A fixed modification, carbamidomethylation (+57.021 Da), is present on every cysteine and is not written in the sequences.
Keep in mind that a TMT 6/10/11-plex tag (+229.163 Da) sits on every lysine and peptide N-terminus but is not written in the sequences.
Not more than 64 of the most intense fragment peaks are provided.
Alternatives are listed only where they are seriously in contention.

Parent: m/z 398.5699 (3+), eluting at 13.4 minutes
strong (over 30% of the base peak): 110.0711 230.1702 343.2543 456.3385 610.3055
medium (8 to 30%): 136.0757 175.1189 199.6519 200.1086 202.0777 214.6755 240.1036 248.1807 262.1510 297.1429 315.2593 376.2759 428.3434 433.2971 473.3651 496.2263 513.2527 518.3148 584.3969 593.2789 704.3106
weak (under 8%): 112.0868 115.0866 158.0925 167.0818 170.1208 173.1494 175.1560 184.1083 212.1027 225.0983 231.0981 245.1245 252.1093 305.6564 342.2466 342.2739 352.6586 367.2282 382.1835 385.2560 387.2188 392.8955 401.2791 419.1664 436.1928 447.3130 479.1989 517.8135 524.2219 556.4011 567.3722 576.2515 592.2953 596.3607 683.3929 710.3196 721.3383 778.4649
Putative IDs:
#1 IIQPNHSR (99%)
Modified residues: only the fixed ones | Precursor mass error: -0.1 ppm | Intensity explained: 72% | Bond coverage: 7 of 7 | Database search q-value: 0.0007 | Residues whose order the peaks leave open: none
Interpreted peaks:
110.07	imm(H)
112.09	imm(R-NH3)
158.09	y1-NH3
175.12	y1
184.11	int(PN-CO)
200.11	y3^2
212.10	int(PN)
225.10	int(HS)
230.17	tag ion
245.12	y2-NH3
252.11	int(NH)
262.15	y2
297.14	y5-NH3^2
305.66	y5^2
315.26	a1
343.25	b1
382.18	y3-NH3
392.90	precursor-NH3^3
428.34	a2
436.19	int(PNHS)
456.34	b2
496.23	y4-NH3
513.25	y4
556.40	a3
567.37	b3-NH3
584.40	b3
592.30	y5-H2O
593.28	y5-NH3
610.31	y5
721.34	y6-NH3
778.46	b5-NH3

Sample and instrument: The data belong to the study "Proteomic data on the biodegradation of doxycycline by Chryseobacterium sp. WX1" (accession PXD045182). Organism of origin: Chryseobacterium sp. P567. Sample details: strain: WX1; material: cells; time: 24 h; medium: doxycycline degradation medium. Protease for the digest: trypsin. The measurements used Orbitrap Exploris 480 as the mass spectrometer and HCD for fragmentation.